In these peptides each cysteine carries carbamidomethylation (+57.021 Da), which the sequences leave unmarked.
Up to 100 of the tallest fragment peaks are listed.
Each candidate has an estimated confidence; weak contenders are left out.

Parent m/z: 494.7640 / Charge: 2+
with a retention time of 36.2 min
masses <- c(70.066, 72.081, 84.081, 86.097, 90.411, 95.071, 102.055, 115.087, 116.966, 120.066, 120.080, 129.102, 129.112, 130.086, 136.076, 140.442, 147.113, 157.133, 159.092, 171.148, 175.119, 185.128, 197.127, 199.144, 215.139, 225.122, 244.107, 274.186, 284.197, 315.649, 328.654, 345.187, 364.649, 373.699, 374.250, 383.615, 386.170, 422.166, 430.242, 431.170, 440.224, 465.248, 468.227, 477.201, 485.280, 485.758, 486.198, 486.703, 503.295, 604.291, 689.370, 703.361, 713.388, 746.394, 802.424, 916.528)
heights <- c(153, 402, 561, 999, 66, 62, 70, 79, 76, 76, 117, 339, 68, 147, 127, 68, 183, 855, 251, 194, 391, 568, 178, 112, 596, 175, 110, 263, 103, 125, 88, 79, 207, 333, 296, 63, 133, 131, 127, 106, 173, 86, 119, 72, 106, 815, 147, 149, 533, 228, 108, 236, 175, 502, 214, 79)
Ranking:
1) ELGWEAKR: 99%
Molecular formula: C44H69N13O13 | Precursor error: -0.3 ppm | Matched intensity: 49% | Cleavages seen: 6 of 7 | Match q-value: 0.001 | Protein: UDP-glucose 4-epimerase (BATR1942_17395, A0ABM5M313) | Location: 308-315 | Stretches of unproven order: A6-K7
Identified fragments: y1 175.119, y3 374.250, y4 503.295, y5 689.370, y5++ 345.187, y6 746.394, y6++ 373.699, y7++ 430.242, y4-H2O 485.280, b2-H2O 225.122, b4-H2O 468.227, a1 102.055, a2 215.139, parent-H2O++ 485.758, internal-GW 244.107, imm K-NH3 84.081, imm L/I 86.097, imm R 129.112, imm W 159.092

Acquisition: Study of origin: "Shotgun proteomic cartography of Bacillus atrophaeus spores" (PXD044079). organism=Bacillus atrophaeus ATCC 9372. Experimental condition: strain: ATCC 9372; material: spores; extract: SDS-PAGE single band, trypsin digest. Proteins were digested with trypsin. Data were collected on Q Exactive HF.